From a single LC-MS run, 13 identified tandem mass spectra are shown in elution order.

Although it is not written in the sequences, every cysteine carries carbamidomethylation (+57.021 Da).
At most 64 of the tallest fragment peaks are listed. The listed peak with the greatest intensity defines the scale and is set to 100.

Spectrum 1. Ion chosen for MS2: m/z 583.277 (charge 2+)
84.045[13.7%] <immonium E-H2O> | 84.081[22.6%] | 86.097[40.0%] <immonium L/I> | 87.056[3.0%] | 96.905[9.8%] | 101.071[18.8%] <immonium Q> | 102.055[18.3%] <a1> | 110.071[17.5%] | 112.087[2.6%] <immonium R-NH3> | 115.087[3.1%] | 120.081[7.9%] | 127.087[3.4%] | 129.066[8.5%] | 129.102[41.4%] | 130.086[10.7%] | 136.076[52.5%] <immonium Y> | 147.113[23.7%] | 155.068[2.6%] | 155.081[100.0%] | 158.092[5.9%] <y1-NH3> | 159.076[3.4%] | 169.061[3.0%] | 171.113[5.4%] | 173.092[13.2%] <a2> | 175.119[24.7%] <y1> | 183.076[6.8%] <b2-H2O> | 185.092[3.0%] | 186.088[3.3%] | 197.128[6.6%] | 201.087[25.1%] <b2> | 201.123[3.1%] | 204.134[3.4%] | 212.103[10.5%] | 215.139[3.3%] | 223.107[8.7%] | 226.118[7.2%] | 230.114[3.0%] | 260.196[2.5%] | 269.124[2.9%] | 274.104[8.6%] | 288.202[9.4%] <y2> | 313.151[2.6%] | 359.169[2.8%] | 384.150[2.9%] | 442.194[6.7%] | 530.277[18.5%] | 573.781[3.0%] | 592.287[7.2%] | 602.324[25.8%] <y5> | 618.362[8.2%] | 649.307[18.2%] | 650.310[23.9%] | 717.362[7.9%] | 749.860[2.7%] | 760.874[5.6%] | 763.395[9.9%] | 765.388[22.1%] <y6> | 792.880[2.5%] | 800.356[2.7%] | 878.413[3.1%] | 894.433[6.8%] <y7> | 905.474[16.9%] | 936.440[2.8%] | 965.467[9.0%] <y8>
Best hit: EAAEYGQELR (near certain)
Mods: none

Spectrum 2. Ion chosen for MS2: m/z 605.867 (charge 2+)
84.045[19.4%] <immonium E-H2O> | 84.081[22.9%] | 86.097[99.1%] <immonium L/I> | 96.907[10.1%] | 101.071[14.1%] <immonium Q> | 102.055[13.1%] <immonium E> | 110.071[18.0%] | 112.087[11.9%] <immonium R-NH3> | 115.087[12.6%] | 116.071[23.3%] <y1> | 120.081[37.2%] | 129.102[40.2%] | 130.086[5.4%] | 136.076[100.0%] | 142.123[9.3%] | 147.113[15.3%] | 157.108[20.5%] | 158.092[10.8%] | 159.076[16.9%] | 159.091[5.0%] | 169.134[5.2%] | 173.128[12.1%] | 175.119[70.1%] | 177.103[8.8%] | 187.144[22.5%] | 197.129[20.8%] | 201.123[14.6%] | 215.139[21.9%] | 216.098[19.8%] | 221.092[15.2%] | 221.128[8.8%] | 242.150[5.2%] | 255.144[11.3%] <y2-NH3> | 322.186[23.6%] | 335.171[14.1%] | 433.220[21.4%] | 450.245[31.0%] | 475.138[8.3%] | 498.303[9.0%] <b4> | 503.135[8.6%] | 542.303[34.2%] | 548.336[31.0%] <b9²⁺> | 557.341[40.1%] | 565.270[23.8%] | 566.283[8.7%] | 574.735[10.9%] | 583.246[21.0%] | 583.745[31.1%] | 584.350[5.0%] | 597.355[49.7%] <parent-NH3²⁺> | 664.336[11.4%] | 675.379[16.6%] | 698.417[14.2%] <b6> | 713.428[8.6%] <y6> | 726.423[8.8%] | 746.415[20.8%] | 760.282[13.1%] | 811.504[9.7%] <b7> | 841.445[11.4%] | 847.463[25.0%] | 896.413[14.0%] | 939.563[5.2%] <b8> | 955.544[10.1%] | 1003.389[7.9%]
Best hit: RVLETVIQRP (near certain)
Mods: none

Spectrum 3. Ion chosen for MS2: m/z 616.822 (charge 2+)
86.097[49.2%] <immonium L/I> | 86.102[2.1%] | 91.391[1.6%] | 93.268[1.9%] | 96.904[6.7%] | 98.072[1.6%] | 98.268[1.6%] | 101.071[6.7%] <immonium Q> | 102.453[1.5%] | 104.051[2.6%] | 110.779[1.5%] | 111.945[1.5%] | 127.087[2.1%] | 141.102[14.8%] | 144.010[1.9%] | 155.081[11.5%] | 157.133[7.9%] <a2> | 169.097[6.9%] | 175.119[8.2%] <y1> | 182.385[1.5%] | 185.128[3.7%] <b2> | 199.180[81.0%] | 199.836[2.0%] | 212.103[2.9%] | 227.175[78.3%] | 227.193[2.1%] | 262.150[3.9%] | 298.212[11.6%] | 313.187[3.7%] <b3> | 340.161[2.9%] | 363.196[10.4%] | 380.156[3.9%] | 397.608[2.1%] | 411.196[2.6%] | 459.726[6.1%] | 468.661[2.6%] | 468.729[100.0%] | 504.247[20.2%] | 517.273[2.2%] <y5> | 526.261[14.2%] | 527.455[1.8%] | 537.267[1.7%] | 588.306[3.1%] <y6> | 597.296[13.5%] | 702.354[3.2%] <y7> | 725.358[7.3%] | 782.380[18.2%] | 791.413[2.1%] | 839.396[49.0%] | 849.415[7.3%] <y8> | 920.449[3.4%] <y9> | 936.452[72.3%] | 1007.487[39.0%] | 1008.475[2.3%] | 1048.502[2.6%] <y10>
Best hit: AIQAFNAAEAAR (very likely)
Mods: none

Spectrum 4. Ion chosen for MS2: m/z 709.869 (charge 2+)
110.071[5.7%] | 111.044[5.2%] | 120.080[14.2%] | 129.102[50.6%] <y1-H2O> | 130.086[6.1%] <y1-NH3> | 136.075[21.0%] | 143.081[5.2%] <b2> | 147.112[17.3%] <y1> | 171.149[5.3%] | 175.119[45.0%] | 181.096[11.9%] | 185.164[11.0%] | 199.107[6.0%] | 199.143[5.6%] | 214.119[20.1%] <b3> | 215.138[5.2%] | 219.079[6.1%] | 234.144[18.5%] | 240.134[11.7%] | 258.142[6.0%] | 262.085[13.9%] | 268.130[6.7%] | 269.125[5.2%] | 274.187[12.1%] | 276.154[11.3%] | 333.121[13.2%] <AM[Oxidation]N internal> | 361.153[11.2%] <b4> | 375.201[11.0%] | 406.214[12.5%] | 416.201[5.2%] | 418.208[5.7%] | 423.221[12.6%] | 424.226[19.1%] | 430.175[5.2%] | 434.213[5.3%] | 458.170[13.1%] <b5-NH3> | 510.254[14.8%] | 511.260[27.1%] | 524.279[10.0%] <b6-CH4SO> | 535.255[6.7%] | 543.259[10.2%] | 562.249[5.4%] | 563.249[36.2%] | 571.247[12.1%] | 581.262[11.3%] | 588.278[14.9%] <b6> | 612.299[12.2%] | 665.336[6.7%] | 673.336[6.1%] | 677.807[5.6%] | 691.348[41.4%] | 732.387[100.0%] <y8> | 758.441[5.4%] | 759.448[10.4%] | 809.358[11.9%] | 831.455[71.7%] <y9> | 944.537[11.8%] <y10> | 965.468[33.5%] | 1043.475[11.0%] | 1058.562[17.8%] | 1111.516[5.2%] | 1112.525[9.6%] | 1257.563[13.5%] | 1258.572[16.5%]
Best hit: AAAM[Oxidation]NIVPTSTGAAK (near certain)
Mods: oxidation on M4

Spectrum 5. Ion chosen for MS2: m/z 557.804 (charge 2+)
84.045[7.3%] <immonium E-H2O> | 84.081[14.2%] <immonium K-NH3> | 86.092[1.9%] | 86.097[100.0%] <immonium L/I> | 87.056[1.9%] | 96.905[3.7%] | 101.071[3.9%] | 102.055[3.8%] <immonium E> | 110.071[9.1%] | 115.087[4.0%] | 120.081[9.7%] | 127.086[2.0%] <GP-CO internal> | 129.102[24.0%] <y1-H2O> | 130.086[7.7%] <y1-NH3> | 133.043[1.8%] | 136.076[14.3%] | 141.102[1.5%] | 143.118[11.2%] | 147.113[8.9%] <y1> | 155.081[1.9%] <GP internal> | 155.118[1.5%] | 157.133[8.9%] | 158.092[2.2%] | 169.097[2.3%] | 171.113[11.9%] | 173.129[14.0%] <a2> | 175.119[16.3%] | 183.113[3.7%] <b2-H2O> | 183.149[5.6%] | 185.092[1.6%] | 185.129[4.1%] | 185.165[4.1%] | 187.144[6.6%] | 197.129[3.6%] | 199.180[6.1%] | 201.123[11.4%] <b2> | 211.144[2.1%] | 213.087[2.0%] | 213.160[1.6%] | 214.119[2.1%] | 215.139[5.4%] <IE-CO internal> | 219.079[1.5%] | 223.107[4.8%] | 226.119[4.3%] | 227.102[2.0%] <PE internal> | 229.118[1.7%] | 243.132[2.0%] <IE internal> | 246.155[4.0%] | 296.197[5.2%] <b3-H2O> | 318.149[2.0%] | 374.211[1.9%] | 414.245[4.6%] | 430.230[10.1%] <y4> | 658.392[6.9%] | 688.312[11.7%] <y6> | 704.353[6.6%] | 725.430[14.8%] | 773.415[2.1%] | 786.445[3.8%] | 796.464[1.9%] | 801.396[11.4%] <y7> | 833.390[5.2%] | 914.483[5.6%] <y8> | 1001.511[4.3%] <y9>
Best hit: LSIIEEGPEK (near certain)
Mods: none

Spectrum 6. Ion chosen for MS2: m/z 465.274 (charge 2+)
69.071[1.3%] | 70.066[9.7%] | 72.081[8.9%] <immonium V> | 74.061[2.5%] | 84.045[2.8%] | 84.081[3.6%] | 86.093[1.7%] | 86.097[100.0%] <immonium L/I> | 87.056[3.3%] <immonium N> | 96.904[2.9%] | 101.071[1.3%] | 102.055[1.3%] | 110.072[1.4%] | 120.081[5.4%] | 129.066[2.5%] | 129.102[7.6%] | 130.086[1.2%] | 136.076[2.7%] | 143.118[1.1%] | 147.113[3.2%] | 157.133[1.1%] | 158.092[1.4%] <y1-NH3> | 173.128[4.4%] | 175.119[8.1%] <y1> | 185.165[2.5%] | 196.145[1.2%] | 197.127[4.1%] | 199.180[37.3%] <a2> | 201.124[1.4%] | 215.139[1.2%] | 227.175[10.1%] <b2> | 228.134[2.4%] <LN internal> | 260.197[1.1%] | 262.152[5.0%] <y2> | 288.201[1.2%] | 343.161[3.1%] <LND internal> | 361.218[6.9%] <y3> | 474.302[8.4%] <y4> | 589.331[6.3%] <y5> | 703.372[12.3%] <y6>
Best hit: LLNDIVSR (near certain)
Mods: none

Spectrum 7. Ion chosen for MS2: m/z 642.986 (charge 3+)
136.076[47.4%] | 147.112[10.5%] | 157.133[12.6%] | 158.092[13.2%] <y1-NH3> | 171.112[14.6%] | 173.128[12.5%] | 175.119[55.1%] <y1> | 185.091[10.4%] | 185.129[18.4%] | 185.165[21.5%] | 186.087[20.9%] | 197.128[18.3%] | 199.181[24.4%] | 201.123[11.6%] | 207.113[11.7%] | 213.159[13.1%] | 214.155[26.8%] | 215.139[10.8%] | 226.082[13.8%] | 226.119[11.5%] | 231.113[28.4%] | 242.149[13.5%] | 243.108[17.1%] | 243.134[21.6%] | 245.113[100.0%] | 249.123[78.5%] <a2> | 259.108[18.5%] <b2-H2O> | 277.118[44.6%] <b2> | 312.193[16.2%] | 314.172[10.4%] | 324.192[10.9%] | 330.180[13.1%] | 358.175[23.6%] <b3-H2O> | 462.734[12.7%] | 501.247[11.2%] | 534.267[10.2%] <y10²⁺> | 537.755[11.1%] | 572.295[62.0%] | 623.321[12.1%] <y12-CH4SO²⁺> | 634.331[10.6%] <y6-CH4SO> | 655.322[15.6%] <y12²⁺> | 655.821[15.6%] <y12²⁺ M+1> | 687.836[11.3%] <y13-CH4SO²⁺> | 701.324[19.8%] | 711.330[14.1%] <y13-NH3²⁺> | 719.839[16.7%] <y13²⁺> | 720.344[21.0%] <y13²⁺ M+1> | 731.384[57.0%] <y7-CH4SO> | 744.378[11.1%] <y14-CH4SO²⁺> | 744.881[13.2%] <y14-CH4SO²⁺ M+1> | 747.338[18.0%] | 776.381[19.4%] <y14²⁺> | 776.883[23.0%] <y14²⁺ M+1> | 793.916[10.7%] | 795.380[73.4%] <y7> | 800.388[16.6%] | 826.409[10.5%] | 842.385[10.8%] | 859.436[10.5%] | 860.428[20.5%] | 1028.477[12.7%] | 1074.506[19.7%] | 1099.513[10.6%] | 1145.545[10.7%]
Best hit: EFVLENQSGKPGFTAM[Oxidation]R (very likely)
Mods: oxidation on M16

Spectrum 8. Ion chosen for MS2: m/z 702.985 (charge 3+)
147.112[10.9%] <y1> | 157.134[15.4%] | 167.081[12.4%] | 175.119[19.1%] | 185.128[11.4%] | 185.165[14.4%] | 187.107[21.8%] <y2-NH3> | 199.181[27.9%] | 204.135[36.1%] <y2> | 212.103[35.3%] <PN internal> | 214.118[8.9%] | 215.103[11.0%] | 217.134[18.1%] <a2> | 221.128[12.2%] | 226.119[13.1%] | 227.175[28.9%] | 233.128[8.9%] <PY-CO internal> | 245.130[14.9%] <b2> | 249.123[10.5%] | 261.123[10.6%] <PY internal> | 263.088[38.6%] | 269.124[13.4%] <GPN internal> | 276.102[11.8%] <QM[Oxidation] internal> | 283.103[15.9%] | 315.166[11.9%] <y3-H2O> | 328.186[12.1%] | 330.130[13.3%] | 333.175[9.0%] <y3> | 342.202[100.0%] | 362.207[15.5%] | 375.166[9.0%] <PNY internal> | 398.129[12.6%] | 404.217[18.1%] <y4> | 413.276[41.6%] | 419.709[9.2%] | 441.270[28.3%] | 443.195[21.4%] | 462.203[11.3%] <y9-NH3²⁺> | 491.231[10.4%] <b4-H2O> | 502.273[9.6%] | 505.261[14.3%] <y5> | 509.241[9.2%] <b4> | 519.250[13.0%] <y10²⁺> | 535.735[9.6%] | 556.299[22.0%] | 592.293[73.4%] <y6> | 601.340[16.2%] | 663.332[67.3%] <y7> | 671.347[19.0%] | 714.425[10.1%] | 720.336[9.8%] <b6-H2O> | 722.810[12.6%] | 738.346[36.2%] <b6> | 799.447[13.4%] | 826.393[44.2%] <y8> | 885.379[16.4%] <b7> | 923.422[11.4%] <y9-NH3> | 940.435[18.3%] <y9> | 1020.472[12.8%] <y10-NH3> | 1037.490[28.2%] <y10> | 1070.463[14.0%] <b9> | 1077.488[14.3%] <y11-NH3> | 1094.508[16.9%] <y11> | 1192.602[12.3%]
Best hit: FPYTTQM[Oxidation]QGPNYASTAEGK (near certain)
Mods: oxidation on M7

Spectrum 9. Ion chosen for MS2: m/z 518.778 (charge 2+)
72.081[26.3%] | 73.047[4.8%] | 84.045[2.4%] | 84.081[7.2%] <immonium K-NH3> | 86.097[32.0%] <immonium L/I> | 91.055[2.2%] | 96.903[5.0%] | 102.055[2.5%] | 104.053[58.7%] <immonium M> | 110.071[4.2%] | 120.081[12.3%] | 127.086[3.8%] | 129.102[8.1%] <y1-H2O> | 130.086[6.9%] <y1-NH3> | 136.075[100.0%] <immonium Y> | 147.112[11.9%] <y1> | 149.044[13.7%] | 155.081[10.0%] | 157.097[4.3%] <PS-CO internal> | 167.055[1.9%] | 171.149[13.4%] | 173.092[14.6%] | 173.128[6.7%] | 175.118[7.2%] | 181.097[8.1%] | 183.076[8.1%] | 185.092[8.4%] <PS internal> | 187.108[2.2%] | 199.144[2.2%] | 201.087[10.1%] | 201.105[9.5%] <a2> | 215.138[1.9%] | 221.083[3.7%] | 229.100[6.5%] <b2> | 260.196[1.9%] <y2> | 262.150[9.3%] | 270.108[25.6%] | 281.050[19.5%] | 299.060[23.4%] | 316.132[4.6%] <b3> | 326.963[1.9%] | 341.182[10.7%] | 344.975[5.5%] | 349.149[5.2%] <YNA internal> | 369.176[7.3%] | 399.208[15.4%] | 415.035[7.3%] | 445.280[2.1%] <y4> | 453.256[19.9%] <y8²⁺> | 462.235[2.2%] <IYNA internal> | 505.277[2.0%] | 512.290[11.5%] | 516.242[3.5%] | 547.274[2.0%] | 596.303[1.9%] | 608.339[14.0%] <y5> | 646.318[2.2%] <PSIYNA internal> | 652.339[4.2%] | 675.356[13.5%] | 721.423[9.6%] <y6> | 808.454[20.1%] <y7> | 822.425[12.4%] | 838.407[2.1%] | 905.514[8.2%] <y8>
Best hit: MPSIYNALK (near certain)
Mods: none

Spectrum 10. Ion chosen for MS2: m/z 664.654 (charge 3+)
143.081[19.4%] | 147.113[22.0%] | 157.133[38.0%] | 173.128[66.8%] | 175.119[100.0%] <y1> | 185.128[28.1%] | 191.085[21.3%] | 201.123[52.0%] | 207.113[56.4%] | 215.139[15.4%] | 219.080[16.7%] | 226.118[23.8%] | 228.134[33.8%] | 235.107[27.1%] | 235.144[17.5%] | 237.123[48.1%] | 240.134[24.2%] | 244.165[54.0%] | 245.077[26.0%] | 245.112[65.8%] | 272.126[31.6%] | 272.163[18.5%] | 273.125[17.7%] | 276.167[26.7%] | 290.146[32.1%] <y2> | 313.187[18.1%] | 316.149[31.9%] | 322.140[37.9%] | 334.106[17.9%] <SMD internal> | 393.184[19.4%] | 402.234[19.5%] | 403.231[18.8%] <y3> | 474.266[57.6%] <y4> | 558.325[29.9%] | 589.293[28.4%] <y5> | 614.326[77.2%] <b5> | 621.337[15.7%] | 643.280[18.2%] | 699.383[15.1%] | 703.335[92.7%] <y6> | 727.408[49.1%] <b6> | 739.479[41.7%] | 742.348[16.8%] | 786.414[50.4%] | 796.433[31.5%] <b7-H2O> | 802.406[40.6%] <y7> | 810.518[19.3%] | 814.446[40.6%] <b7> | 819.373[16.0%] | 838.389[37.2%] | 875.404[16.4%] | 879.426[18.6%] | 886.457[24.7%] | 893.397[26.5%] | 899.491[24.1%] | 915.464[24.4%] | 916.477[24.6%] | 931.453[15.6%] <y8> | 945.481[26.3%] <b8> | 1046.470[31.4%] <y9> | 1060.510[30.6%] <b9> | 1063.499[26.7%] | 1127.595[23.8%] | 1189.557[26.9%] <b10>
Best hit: RNLTEISMDEVNDAIDR selected as M+1 (very likely)
Mods: none

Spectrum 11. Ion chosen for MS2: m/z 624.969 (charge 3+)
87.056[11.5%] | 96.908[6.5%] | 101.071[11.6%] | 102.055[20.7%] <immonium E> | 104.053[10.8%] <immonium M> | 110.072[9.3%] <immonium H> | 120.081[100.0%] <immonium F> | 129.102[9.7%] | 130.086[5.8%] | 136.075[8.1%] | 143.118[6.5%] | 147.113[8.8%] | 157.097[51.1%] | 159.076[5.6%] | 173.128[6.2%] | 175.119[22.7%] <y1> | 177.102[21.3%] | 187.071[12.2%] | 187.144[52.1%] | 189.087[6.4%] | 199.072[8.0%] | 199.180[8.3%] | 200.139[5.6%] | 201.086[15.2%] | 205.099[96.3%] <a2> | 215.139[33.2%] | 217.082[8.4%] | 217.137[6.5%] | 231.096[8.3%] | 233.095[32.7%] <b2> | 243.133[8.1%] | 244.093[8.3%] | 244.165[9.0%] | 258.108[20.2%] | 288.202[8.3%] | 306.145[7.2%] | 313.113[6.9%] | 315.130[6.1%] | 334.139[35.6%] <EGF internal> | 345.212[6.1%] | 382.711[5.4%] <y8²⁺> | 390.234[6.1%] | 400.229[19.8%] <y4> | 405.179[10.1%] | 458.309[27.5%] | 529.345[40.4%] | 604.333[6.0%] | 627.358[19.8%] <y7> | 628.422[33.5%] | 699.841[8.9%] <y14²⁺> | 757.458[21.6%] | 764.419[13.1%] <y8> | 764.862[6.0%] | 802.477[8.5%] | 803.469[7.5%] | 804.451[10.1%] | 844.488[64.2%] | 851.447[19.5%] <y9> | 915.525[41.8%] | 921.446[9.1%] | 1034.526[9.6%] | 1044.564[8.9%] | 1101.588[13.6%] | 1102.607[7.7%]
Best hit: TMIEGFDDISHGGLPAGR (very likely)
Mods: none

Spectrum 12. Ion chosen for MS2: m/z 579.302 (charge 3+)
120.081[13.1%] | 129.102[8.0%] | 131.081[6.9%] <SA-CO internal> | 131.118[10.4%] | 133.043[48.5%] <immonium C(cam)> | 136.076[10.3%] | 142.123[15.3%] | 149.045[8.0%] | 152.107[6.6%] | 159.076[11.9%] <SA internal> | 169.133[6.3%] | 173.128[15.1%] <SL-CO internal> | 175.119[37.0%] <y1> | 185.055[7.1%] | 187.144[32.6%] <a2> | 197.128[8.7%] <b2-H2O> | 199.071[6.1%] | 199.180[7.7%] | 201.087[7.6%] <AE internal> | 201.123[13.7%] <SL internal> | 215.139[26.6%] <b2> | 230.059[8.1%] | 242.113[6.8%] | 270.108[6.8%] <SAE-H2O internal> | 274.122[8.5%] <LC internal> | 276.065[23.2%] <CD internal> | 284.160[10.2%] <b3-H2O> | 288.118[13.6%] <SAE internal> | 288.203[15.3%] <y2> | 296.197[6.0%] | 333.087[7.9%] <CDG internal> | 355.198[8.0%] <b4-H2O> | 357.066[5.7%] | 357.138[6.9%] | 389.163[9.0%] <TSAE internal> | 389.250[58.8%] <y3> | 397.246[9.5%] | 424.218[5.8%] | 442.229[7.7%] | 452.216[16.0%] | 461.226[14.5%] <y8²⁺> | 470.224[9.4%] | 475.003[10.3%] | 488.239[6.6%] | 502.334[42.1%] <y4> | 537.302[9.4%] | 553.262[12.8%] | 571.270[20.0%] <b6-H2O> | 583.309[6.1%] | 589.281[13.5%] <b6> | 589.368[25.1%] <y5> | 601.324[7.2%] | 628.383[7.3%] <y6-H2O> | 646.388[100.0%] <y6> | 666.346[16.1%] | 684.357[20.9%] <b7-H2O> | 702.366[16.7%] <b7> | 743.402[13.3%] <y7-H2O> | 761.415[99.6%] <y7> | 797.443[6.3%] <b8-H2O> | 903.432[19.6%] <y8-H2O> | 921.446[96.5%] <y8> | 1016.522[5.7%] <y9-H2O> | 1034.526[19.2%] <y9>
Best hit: LTSAESLLCDGSITLR (near certain)
Mods: only the fixed ones

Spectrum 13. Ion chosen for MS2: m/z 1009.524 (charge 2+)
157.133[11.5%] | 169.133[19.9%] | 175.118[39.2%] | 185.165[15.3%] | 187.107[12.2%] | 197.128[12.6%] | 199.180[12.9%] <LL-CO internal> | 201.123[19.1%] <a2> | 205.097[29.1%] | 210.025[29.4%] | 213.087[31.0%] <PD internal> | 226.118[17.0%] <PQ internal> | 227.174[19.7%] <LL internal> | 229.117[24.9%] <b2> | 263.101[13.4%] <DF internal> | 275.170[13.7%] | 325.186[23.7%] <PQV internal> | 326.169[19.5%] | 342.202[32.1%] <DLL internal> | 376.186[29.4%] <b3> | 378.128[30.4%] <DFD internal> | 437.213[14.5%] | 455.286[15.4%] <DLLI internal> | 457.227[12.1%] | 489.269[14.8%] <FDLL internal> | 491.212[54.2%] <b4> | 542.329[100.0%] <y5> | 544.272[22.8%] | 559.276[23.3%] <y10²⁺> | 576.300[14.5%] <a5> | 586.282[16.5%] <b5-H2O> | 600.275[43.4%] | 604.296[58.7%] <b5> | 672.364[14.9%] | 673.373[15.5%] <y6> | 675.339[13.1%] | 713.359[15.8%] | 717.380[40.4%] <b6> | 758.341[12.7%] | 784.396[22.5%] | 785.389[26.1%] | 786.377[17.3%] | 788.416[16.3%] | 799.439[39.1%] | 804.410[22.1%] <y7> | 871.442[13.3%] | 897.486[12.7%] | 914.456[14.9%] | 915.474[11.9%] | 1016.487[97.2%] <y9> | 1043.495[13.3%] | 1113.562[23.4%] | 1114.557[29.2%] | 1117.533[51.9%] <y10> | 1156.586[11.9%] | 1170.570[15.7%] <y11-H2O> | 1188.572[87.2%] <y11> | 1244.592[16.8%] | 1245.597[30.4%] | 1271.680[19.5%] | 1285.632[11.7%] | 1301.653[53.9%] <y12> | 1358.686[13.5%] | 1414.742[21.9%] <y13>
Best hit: LDFDLLIATPDMMPQVAK (near certain)
Mods: none

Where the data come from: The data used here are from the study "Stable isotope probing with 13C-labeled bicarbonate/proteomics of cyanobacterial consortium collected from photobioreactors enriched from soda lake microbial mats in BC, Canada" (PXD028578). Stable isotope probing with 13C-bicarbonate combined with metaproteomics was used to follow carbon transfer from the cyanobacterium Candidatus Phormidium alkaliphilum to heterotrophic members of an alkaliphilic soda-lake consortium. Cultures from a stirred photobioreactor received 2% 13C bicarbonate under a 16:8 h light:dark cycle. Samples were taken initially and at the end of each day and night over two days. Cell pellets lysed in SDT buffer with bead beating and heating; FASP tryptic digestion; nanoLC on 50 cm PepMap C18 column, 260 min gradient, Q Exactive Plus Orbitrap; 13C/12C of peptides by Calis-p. Experimental condition: organism: cyanobacterial consortium (Candidatus Phormidium alkaliphilum with heterotrophic bacteria); material: cell pellet; treatment: 13C-bicarbonate (2% 13C); setting: stirred photobioreactor, 16:8 h light:dark. The protein sample was treated with trypsin for digestion. MS/MS fragmentation: HCD.